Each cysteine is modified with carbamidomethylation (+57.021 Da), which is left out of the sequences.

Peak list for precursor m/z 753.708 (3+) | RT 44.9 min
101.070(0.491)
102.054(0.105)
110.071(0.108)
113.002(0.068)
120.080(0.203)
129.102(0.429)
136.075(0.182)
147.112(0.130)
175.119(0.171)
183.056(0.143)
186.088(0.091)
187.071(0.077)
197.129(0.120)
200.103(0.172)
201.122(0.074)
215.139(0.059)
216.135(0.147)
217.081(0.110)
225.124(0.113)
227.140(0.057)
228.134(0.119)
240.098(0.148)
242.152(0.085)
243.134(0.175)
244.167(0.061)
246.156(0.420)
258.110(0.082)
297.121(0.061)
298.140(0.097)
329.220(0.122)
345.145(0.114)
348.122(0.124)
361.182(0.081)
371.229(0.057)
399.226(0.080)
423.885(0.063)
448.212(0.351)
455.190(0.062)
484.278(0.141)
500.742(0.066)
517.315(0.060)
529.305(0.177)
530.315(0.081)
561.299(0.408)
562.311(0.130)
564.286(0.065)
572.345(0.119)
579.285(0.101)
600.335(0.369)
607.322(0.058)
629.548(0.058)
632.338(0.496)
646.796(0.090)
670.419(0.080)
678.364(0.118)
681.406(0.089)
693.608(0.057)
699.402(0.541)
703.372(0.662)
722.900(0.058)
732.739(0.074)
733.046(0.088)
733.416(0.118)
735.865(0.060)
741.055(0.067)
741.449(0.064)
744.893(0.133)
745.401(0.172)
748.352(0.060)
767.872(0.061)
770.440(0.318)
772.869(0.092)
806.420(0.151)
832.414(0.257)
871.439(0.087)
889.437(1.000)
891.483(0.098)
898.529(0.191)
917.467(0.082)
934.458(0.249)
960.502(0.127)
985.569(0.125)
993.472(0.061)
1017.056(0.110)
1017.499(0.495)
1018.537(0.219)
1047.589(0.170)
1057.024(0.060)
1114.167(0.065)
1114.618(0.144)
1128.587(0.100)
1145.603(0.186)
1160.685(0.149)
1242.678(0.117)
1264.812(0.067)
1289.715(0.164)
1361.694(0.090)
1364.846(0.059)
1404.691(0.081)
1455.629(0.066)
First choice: SKLEAAVAQSEQQGEAALSDAR (prob. 0.99)
PTMs: none
Calculated monoisotopic mass: 2258.1139 Da
Explained intensity: 50%
Backbone bonds with an ion: 15 of 21
Labelled peaks: 889.437 y9, 703.372 y7, 699.402 b7, 632.338 y6, 1017.499 y10, 101.070 imm Q, 246.156 y2, 561.299 y5, 600.335 b6, 448.212 y4, 770.440 b8, 832.414 y8, 243.134 int(LE), 200.103 int(AQ), 175.119 y1, 240.098 int(EQ-H2O), 216.135 b2, 329.220 b3, 225.124 int(LE-H2O), 217.081 int(SE), 102.054 imm E, 186.088 int(QG), 258.110 int(EQ), 361.182 y3, 187.071 int(GE), 201.122 int(LS), 500.742 y10-NH3(2+), 215.139 int(LE-CO), 371.229 int(KLE)

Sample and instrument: Sampled organism(s): Homo sapiens. Fragmentation by HCD.